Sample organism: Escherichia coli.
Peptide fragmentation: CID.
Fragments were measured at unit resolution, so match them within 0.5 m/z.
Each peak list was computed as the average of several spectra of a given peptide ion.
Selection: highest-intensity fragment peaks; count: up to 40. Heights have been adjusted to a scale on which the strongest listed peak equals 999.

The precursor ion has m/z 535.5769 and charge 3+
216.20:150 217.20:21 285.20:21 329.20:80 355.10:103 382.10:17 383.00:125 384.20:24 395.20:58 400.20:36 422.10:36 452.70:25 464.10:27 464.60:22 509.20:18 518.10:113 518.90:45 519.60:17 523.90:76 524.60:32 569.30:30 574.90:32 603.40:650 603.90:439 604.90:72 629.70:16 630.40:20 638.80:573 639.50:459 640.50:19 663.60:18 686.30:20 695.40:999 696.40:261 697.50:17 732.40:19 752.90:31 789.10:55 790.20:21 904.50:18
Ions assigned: {"422.10": "y3 +HHE", "569.30": "y4 +F", "395.20": "y6²⁺ +GY", "452.70": "y7²⁺ +D", "518.10": "y8²⁺ +M", "574.90": "y9²⁺ +L", "603.40": "y10²⁺ +G", "638.80": "y11²⁺ +A", "695.40": "y12²⁺ +L", "464.10": "y12³⁺", "216.20": "b2 +TN", "329.20": "b3 +L", "400.20": "b4 +A", "383.00": "b4-NH3"}
Proposed peptide: TNLAGLMDGYFHHE, 99%
Formula: C71H101N19O22S
Calculated mass: 1603.7089 Da
Intensity explained: 61%
Source protein: Formate acetyltransferase 1 (pflB, P09373)
Position in protein: 684-697
Order not shown by the fragments: T1-N2, G9-Y10, H12-E14